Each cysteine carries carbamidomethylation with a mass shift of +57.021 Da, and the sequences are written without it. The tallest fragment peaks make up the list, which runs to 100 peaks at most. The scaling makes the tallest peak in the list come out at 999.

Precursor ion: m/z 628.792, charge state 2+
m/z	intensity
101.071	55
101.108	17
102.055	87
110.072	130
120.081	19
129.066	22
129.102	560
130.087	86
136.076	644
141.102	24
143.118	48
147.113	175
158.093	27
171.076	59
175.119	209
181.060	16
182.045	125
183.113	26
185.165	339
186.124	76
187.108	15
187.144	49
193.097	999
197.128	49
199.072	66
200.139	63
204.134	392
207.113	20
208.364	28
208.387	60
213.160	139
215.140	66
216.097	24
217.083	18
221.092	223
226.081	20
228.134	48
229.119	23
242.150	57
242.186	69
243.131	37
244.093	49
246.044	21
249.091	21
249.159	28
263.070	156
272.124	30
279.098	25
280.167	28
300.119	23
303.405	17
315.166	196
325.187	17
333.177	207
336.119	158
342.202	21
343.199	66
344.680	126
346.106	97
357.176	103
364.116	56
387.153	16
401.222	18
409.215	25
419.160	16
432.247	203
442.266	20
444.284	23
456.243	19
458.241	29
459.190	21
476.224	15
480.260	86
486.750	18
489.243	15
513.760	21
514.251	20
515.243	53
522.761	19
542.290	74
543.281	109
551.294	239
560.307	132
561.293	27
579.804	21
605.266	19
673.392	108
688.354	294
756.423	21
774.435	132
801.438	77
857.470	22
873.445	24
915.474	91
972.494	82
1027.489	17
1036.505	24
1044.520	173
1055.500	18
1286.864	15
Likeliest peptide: GYDM(+15.99)TIQVEGK [secure]
Modified residues: oxidation on M4
Calculated monoisotopic mass: 1255.5755 Da
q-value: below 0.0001
From protein: Pregnancy zone protein-like (PZP, A0ABI7YCX2)
Location: 313-323
Precursor neutral mass: 1255.569 Da
Order not shown by the fragments: G1-Y2
Fragment assignments:
mz,ion
147.113,y1
204.134,y2
333.177,y3
432.247,y4
560.307,y5
673.392,y6
774.435,y7
1036.505,y9
221.092,b2
336.119,b3
129.102,y1-H2O
130.087,y1-NH3
186.124,y2-H2O
187.108,y2-NH3
315.166,y3-H2O
542.290,y5-H2O
543.281,y5-NH3
756.423,y7-H2O
857.470,y8-CH4SO
419.160,b4-CH4SO
193.097,a2
187.144,int(TI-CO)
197.128,int(TI-H2O)
200.139,int(QV-CO)
215.140,int(TI)
228.134,int(QV)
229.119,int(VE)
242.150,int(IQ)
249.091,int(M(+15.99)T)
263.070,int(DM(+15.99))
279.098,int(YD)
325.187,int(TIQ-H2O)
343.199,int(TIQ)
346.106,int(DM(+15.99)T-H2O)
357.176,int(QVE)
364.116,int(DM(+15.99)T)
442.266,int(TIQV)
101.071,imm(Q)
101.108,imm(K)
102.055,imm(E)
136.076,imm(Y)
Probable second peptide in the scan: VIENLHAAAYR (2+), giving y1 175.119, b2 213.160, b3 342.202, b4 456.243, y4 480.260, y5 551.294, y6 688.354, y7 801.438, y9 1044.520

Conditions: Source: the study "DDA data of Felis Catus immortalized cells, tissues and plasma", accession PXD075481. The sample material stems from Felis catus. Conditions of this sample: material: brain tissue; health: healthy. Proteolytic enzyme: trypsin. Data were collected with HCD fragmentation on Q Exactive HF.